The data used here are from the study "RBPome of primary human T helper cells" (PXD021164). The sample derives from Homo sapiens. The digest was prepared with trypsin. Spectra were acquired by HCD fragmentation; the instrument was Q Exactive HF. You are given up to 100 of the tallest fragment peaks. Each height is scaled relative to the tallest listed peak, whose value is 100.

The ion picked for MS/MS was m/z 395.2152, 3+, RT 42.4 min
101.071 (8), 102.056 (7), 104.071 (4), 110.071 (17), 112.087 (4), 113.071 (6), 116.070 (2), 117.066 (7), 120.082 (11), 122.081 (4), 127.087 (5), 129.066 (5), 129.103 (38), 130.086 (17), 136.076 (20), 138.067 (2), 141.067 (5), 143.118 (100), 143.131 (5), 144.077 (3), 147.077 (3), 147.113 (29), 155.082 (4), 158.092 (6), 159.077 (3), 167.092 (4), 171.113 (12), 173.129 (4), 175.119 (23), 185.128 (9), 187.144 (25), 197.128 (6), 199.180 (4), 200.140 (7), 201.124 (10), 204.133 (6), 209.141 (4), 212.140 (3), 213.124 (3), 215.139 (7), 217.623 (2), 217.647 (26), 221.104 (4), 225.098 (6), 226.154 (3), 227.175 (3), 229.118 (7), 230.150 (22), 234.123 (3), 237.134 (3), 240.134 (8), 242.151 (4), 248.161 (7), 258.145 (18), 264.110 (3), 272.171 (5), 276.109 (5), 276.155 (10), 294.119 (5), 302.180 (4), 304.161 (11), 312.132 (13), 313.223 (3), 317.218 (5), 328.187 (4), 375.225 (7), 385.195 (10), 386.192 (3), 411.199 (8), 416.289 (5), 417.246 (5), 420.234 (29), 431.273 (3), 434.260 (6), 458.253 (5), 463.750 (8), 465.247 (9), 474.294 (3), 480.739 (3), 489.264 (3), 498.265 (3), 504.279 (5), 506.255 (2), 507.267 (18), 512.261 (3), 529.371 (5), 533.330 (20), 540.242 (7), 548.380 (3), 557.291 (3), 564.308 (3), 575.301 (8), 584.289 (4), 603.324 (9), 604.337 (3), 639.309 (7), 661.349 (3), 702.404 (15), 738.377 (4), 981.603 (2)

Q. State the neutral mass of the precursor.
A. M = (m/z − 1.00728) × 3 = 1182.624 Da.

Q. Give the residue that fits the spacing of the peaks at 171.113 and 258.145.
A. A gap of 87.032 fits serine (S), residue mass 87.032.

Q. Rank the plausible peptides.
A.
1. GLSSHVEVVEK | 99%

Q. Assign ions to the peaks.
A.
mz,ion
102.056,immonium E
110.071,immonium H
129.103,y(1)-18
130.086,y(1)-17
143.118,a(2)
147.113,y(1)
171.113,b(2)
230.150,a(3)
240.134,b(3)-18
258.145,b(3)
276.155,y(2)
294.119,internal-SSH-18
312.132,internal-SSH
328.187,internal-VEV
375.225,y(3)
411.199,internal-SSHV
420.234,y(7)^2
463.750,y(8)^2
465.247,internal-HVEV
474.294,y(4)
498.265,y(9)-18^2
507.267,y(9)^2
702.404,y(6)